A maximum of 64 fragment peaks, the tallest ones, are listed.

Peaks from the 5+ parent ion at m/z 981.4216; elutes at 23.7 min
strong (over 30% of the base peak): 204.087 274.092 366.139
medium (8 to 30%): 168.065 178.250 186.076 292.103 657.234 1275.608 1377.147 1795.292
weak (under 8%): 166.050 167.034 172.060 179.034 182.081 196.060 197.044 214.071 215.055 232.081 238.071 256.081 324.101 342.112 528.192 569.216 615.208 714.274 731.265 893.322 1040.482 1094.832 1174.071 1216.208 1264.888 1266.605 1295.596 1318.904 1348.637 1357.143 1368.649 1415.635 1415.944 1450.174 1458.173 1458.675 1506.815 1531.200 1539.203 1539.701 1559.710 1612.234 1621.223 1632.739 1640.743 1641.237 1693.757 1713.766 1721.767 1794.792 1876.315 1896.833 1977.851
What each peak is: no assignments
Candidate sequences: no reliable match
Measured neutral mass: 4902.072 Da

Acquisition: This sample is of Homo sapiens origin. The protease here was trypsin. Instrument and fragmentation method: Orbitrap Fusion Lumos, HCD.